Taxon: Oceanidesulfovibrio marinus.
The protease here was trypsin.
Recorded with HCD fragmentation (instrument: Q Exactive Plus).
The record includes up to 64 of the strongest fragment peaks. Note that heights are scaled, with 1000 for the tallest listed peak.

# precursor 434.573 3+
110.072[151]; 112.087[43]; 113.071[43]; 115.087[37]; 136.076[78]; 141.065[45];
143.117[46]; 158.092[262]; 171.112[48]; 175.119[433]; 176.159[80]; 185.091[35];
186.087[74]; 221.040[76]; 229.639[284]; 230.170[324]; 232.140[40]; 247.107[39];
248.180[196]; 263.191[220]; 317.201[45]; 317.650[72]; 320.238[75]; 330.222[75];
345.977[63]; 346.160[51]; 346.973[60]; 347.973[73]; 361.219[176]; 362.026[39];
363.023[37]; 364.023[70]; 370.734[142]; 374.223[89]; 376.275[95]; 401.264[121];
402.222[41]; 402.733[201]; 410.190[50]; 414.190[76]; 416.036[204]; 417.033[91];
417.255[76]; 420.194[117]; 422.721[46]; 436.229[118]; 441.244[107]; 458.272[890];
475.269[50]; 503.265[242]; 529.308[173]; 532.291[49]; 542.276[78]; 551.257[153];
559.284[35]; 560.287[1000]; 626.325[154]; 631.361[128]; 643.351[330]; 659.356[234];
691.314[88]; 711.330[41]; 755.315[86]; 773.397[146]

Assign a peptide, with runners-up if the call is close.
{"(+229.16)-SGEGVNAPSVR": "confident, 99%"}

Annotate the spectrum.
112.087 -> R-NH3 immonium, 158.092 -> y1-NH3, 175.119 -> y1, 185.091 -> internal PS, 186.087 -> internal NA, 229.639 -> y4++, 230.170 -> tag ion, 317.201 -> b1, 361.219 -> y3, 374.223 -> b2, 441.244 -> y4-NH3, 458.272 -> y4, 475.269 -> a3, 503.265 -> b3, 529.308 -> y5, 532.291 -> a4, 542.276 -> b4-H2O, 560.287 -> b4, 626.325 -> y6-NH3, 631.361 -> a5, 643.351 -> y6, 659.356 -> b5, 773.397 -> b6

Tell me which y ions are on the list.
y1, y3, y4, y5 and y6.

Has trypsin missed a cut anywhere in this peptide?
No site was missed.